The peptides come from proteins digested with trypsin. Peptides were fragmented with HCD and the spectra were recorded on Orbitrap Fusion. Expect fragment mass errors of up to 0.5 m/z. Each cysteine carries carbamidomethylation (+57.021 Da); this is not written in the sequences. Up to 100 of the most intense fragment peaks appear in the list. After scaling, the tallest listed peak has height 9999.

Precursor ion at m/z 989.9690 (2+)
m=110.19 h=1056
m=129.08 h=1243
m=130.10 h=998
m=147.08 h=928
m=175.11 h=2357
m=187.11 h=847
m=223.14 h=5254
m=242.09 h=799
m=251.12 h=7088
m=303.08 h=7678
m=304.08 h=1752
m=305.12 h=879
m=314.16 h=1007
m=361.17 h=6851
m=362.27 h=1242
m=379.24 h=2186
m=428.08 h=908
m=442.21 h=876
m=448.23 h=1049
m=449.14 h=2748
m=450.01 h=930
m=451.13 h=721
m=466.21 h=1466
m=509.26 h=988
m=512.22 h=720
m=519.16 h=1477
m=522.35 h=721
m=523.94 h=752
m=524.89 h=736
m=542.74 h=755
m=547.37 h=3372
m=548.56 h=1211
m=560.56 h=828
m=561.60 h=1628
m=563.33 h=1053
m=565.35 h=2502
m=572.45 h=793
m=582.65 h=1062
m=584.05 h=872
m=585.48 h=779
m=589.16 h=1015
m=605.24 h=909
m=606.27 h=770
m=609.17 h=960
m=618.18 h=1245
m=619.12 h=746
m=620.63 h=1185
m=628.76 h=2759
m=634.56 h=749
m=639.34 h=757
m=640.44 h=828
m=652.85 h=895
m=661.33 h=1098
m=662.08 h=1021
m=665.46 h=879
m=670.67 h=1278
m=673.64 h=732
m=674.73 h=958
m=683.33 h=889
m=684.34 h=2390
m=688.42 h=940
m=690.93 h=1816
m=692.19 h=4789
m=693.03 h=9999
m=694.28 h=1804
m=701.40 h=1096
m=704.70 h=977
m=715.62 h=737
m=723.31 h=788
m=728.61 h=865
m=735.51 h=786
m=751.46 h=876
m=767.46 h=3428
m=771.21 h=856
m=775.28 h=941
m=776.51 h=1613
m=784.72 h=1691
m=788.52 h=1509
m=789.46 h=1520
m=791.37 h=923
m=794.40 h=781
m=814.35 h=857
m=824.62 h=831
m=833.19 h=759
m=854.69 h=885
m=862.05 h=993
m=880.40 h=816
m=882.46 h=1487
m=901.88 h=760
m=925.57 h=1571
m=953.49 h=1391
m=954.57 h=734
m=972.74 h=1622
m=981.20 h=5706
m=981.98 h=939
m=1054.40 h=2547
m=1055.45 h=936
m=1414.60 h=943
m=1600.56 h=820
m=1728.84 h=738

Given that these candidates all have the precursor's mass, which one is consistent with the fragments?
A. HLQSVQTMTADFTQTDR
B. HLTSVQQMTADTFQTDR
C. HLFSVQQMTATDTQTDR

A fits best. In terms of matched b and y ions, the counts are 17 for A, 12 for B and 11 for C.

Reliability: secure, 99%
Peak annotations:
- 175.11: y1
- 223.14: a2
- 251.12: b2
- 361.17: b3-H2O
- 379.24: b3
- 448.23: b4-H2O
- 449.14: b4-NH3
- 450.01: b4-NH3 13C
- 466.21: b4
- 519.16: y4
- 547.37: b5-H2O
- 548.56: b5-H2O 13C
- 565.35: b5
- 665.46: a6
- 693.03: b6
- 767.46: y6
- 776.51: b7-H2O
- 794.40: b7
- 882.46: y7
- 925.57: b8
- 953.49: y8
- 954.57: y8 13C
- 981.20: parent-H2O++
- 1054.40: y9
- 1055.45: y9 13C
- 1414.60: y12
- 1600.56: y14
- 1728.84: y15